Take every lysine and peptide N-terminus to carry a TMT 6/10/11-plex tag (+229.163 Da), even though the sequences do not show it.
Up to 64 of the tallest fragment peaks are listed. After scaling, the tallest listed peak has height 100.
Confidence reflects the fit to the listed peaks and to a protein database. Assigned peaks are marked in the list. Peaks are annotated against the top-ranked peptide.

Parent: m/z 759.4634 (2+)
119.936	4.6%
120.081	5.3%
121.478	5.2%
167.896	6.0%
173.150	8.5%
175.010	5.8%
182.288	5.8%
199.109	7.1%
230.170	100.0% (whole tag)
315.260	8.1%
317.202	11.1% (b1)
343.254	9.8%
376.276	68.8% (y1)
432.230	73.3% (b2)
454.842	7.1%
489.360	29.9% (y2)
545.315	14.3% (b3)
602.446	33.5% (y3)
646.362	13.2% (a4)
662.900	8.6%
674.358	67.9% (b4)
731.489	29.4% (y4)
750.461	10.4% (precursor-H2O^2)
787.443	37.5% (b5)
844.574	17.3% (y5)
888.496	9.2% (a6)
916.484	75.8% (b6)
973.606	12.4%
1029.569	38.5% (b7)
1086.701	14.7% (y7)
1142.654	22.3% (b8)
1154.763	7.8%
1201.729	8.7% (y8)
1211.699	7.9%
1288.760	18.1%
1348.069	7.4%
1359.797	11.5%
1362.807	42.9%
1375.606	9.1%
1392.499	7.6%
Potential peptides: {"SDLEIELLK": "99%"}
Calculated mass: 1516.9118 Da
Error: +0.3 ppm
Bonds covered: 8 of 8
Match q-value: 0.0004
Order not shown by the fragments: none

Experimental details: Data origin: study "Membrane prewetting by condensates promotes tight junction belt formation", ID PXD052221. The biological source of the sample is Canis lupus familiaris. Conditions of this sample: strain: MDCK-II. The proteins underwent trypsin digestion. The data come from Orbitrap Fusion Lumos.